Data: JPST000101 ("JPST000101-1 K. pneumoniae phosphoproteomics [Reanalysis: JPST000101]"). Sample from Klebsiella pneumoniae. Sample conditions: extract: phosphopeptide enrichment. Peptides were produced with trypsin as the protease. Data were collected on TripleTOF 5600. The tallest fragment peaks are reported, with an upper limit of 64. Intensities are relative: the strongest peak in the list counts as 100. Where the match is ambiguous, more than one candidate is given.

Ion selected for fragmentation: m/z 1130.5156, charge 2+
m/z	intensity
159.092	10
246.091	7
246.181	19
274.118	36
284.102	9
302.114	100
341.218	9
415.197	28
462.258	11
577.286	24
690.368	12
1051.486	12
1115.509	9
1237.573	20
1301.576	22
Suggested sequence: DWLLNMSVWYM[Oxidation]DIDTDVK [90%]
PTMs: oxidation on M11; Elemental formula: C102H150N22O32S2; Theoretical neutral mass: 2259.0228 Da; Error: -2.7 ppm; Measured neutral mass: 2259.017 Da
Annotated peaks:
imm(W)	159.09
NM internal	246.09
y2	246.18
a2	274.12
b2-H2O	284.10
b2	302.11
LLN internal	341.22
b3	415.20
y4	462.26
y5	577.29
y6	690.37
y9	1115.51
y10-CH4SO	1237.57
y10	1301.58